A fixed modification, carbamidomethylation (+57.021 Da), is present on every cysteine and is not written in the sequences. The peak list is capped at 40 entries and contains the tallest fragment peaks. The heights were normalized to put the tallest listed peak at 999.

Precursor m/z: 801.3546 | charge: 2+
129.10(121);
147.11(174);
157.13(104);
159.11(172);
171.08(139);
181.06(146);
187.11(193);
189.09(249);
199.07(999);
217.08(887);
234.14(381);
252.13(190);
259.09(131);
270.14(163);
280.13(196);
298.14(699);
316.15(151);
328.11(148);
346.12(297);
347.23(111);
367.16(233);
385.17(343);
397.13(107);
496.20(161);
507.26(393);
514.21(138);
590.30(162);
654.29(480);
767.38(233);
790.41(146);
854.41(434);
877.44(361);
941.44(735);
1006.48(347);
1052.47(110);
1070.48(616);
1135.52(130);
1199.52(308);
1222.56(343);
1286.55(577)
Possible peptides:
* ESVSEESSIM(ox)CLSK 0.99
Chemical formula: C63H108N16O28S2 | Calculated mass: 1600.6960 Da | Precursor mass error: -0.9 ppm | Share of listed intensity explained: 88% | Protein's organism: Dictyostelium discoideum
Peaks accounted for: y1-18 at 129.10, y1 at 147.11, SV-28 internal at 159.11, SV internal at 187.11, a2 at 189.09, b2-18 at 199.07, b2 at 217.08, y2 at 234.14, EE internal at 259.09, b3-18 at 298.14, b3 at 316.15, SEE-18 internal at 328.11, SEE internal at 346.12, y3 at 347.23, b4-18 at 385.17, y4 at 507.26, b5-18 at 514.21, y5-64 at 590.30, y5 at 654.29, y6 at 767.38, y7-64 at 790.41, y7 at 854.41, y8-64 at 877.44, y8 at 941.44, y9-64 at 1006.48, y9-18 at 1052.47, y9 at 1070.48, y10-64 at 1135.52, y10 at 1199.52, y11-64 at 1222.56, y11 at 1286.55

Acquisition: Species in the dataset: Dictyostelium discoideum and Salmonella enterica subsp. enterica serovar Typhimurium str. 14028S. The sample: fraction: gel slice 3. The digest was prepared with trypsin. Instrument: Q Exactive (fragmentation by HCD).